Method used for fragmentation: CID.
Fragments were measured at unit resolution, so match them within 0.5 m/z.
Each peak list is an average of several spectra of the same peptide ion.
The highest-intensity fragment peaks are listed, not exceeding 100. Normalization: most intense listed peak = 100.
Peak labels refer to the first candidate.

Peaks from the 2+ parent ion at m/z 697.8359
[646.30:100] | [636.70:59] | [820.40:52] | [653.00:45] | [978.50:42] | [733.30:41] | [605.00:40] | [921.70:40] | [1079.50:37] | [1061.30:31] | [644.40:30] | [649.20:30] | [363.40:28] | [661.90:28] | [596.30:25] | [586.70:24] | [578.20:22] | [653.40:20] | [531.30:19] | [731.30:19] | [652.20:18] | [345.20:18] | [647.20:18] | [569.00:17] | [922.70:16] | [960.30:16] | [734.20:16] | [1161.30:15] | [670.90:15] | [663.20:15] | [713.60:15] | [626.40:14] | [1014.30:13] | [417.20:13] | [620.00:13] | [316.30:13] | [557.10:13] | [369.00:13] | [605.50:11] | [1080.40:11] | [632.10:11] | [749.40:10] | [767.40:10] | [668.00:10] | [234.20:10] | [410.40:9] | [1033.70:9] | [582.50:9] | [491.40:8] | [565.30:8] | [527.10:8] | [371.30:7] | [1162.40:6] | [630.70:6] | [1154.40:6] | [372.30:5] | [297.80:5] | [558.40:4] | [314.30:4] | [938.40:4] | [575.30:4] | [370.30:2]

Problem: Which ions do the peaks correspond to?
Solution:
y2: 234.20
y6: 646.30
y7: 733.30
y8: 820.40
y10: 978.50
y11: 1079.50
y12++: 605.00
b4: 417.20
b6: 575.30
b8: 749.40
y3-H2O: 345.20
b8-H2O: 731.30
y5-H2O or y11-H2O++: 531.30
y6 M+1: 647.20
y7 M+1: 734.20
y11 M+1: 1080.40

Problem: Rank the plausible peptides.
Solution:
1. SVETGTSSPSVESK	near certain, 99%

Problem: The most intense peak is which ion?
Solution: m/z 646.30 = y6; the last 6 residues (PSVESK), charge 1+.

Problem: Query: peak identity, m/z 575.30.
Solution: m/z 575.30 is due to b6, that is, the first 6 residues (SVETGT), charge 1+.